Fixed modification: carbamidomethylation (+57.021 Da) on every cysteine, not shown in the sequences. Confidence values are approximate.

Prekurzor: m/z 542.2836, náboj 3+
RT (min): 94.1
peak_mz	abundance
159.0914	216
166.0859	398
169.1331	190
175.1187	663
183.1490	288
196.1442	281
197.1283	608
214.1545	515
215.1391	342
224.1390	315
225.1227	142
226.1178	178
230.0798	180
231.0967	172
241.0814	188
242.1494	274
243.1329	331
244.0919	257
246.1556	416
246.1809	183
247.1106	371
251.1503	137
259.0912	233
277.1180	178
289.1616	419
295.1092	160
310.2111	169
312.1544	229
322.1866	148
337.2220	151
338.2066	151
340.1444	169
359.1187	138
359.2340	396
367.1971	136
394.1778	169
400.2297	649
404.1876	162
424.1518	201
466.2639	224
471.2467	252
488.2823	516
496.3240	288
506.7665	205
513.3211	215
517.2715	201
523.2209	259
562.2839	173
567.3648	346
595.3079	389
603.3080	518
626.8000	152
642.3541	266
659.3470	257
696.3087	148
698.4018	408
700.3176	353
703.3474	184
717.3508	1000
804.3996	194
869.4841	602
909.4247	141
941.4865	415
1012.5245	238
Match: QLIEEAGGEMAHLVK
Match probability: 99%
Modifications: none
Mass error: -0.0 ppm
Explained intensity: 30%
Bond coverage: 7 of 14
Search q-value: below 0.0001
Protein: Endoribonuclease L-PSP family protein (SPO3680, Q5LM83)
Residues the ladder does not order: Q1-L2, I3-E5, G7-E9, H12-L13, V14-K15
Peak labels: 214.1545 -> a2, 224.1390 -> b2-H2O, 225.1227 -> b2-NH3, 242.1494 -> b2, 244.0919 -> int(GGE), 246.1809 -> y2, 322.1866 -> int(AHL), 337.2220 -> b3-H2O, 338.2066 -> b3-NH3, 340.1444 -> int(MAH), 466.2639 -> b4-H2O, 471.2467 -> y9²⁺, 496.3240 -> y4, 506.7665 -> y10²⁺, 562.2839 -> y11-H2O²⁺, 567.3648 -> y5, 595.3079 -> b5-H2O, 626.8000 -> y12-H2O²⁺, 698.4018 -> y6, 909.4247 -> b9-H2O, 941.4865 -> y9, 1012.5245 -> y10
Apparently also in the isolation window: MSDEQVQTWLDNR, charge 3, m/z 541.25; its peaks: 175.1187 -> y1, 289.1616 -> y2, 404.1876 -> y3, 517.2715 -> y4, 703.3474 -> y5, 804.3996 -> y6

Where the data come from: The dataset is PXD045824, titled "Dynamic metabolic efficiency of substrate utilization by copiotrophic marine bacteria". The study covers Alteromonas macleodii and Ruegeria pomeroyi DSS-3. The sample: strain: DSS-3; material: cells; medium: acetate. Digest: trypsin. Source instrument: Orbitrap Fusion.